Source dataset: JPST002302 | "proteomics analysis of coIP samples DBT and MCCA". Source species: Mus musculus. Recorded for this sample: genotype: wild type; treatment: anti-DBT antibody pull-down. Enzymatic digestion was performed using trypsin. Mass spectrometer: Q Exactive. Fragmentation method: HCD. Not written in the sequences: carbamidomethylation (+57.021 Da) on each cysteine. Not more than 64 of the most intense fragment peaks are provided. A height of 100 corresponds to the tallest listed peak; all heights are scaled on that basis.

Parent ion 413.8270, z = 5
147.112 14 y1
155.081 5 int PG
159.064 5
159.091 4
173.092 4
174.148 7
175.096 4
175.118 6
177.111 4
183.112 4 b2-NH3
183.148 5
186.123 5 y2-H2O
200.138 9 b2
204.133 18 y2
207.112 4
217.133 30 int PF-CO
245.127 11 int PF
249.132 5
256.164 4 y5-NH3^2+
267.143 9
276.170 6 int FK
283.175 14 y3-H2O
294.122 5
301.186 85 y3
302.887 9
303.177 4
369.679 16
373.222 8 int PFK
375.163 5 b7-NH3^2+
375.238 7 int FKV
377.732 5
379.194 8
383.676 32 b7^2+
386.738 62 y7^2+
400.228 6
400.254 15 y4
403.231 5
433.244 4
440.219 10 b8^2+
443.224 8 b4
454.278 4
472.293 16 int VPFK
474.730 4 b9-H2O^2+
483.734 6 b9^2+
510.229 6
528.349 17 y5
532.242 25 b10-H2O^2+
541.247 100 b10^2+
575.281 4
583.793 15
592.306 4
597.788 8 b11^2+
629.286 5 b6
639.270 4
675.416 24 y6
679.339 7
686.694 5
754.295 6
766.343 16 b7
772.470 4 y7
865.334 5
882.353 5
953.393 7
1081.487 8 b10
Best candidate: KAQDEGHLSDIVPFKVPGK
Match confidence: 99%
Calculated mass: 2064.1004 Da; Precursor error: -0.9 ppm; Share of listed intensity explained: 76%; Bonds covered: 15 of 18; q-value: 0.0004; Species: Mus musculus; Observed mass: 2064.099 Da; Residues the ladder does not order: K1-A2, Q3-D4, E5-G6